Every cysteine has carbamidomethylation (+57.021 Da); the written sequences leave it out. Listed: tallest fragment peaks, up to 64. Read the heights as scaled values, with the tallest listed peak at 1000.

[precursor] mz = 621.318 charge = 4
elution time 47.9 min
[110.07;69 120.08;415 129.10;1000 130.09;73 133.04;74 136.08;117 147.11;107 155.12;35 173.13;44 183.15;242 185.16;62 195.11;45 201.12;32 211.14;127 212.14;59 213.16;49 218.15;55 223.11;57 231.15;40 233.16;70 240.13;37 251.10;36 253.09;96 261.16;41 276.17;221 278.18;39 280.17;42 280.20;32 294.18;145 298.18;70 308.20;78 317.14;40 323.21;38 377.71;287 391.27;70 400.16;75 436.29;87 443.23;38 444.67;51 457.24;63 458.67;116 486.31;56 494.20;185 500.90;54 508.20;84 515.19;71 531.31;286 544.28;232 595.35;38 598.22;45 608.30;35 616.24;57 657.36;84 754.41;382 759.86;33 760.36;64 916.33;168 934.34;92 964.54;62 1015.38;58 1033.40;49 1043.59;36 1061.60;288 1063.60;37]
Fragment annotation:
147.11: y1 +K
294.18: y2 +F
457.24: y3 +Y
544.28: y4 +S
657.36: y5 +I
754.41: y6 +P
377.71: y6²⁺
964.54: y8 +PL
1061.60: y9 +P
531.31: y9²⁺
595.35: y10²⁺ +K
400.16: b3 +FDH
515.19: b4 +D
616.24: b5 +T
934.34: b8 +CGT
1033.40: b9 +V
759.86: b13²⁺
129.10: y1-H2O
130.09: y1-NH3
276.17: y2-H2O
1043.59: y9-H2O
598.22: b5-H2O
916.33: b8-H2O
458.67: b8-H2O²⁺
1015.38: b9-H2O
508.20: b9-H2O²⁺
173.13: int(TV-CO)
183.15: int(PL-CO)
185.16: int(VL-CO)
195.11: int(PP)
201.12: int(TV)
211.14: int(PL)
213.16: int(VL)
223.11: int(SY-CO)
233.16: int(LF-CO)
251.10: int(SY)
253.09: int(DH)
261.16: int(LF)
280.17: int(PIS-H2O)
298.18: int(PIS)
308.20: int(PPL)
323.21: int(KPP)
436.29: int(KPPL)
486.31: int(LFKP)
608.30: int(PISYF)
110.07: H immonium
120.08: F immonium
133.04: C(cam) immonium
136.08: Y immonium
Sequence: FDHDTCGTVLFKPPLPISYFK (prob. 0.99)
Modified residues: only the fixed ones; Chemical formula: C118H172N26O31S; Monoisotopic mass: 2481.2403 Da; Backbone bonds with an ion: 14 of 20; Organism: Salmo salar; Precursor neutral mass: 2481.243 Da

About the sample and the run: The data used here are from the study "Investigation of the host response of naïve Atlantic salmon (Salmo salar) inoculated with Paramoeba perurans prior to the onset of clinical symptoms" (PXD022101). Sampled organism(s): Salmo salar. Sample details: material: blood serum. The digesting enzyme was trypsin. Measured on Q Exactive (HCD).